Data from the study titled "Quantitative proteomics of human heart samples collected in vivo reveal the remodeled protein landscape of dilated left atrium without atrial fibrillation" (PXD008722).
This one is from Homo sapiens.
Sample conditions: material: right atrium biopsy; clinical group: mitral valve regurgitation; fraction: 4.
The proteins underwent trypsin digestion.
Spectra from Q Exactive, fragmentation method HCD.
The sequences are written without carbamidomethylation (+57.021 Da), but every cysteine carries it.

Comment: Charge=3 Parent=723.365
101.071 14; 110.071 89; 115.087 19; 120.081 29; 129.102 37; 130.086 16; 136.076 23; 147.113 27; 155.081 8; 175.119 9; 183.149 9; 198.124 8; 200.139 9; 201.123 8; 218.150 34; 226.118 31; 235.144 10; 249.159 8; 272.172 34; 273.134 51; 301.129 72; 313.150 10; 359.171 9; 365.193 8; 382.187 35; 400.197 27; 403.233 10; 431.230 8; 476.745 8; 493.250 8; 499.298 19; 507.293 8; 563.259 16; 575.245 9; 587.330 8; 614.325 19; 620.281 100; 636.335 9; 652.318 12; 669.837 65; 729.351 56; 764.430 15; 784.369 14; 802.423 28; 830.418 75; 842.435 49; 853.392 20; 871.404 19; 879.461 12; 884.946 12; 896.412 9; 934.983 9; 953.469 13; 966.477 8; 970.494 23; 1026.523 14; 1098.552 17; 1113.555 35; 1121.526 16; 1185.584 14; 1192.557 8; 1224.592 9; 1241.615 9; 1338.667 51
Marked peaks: b5 620.281, imm. H 110.071, b7 830.418, b2 301.129, y11^2 669.837, y11 1338.667, a2 273.134, y1-H2O 129.102, y9 1113.555, b3-H2O 382.187, y2 218.150, internal-PQ 226.118, imm. F 120.081, a7 802.423, y1 147.113, b3 400.197, imm. Y 136.076, y1-NH3 130.086, b4 563.259, y6 764.430, imm. Q 101.071, y8 1026.523, y15^2 884.946, y7 879.461, internal-PQS 313.150, y10-NH3 1224.592, b6^2 359.171, y10 1241.615, y2-H2O 200.139, y5 636.335, internal-PQSFD 575.245, internal-GP 155.081, y2-NH3 201.123, y4 507.293, internal-PQ-CO 198.124, y7-H2O^2 431.230
Hits:
1) HYVYGPLPQSFDKEW[Trp->Kynurenin]VAK 0.90
PTMs: oxidation to kynurenine on W15; Backbone bonds with an ion: 15 of 17; Taxon: Homo sapiens; Measured neutral mass: 2167.073 Da; Residues the ladder does not order: H1-Y2, W15-V16